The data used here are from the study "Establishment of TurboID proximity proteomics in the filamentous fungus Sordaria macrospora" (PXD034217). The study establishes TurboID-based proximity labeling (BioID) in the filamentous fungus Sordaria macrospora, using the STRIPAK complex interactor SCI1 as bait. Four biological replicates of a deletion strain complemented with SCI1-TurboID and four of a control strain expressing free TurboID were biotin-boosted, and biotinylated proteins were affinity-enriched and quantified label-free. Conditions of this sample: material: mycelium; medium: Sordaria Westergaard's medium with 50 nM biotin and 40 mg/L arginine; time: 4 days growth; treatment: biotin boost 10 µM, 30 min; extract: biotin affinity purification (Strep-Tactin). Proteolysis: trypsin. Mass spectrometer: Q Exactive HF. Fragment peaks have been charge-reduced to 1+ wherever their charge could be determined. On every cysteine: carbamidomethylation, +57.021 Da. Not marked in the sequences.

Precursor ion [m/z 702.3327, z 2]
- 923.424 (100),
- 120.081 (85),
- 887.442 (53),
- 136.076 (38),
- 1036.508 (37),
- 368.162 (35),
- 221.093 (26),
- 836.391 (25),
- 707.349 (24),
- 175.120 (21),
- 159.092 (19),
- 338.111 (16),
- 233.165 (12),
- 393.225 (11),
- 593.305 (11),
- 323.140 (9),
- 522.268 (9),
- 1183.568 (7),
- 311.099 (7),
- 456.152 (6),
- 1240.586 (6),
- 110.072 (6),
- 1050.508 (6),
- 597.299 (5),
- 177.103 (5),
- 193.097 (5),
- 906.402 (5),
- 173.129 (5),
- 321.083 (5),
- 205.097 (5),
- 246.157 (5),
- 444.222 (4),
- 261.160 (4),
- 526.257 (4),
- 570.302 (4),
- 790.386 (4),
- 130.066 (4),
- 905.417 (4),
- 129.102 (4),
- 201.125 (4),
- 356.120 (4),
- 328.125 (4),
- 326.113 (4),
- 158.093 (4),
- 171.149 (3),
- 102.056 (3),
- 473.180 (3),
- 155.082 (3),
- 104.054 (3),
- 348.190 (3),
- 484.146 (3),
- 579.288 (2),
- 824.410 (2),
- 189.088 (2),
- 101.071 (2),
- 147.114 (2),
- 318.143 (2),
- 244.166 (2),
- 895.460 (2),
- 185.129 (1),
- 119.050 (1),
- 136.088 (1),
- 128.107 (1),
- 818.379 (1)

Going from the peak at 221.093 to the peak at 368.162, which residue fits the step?
The observed gap, 147.069, agrees with the residue mass of phenylalanine (F), 147.068.

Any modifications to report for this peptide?
No reportable modification.

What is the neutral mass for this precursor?
Take the m/z, subtract 1.00728, multiply what remains by 2, and you get 1402.651 Da.

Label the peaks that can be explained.
175.120 y1 +R | 246.157 y2 +A | 393.225 y3 +F | 522.268 y4 +E | 593.305 y5 +A | 707.349 y6 +N | 836.391 y7 +E | 923.424 y8 +S | 1036.508 y9 +L | 1183.568 y10 +F | 221.093 b2 +YG | 368.162 b3 +F | 158.093 y1-NH3 | 818.379 y7-H2O | 905.417 y8-H2O | 906.402 y8-NH3 | 193.097 a2 | 173.129 LS-CO internal | 177.103 GF-CO internal | 201.125 LS internal | 205.097 GF internal | 233.165 FL-CO internal | 261.160 FL internal | 348.190 FLS internal | 102.056 imm(E) | 120.081 imm(F) | 136.076 imm(Y)

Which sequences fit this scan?
YGFLSENAEFAR (0.99)

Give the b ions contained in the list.
b2 and b3.

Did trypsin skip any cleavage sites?
Zero missed sites.

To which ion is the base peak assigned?
The peak at m/z 923.424 is assigned to y8, which represents the last 8 residues (SENAEFAR), charge 1+.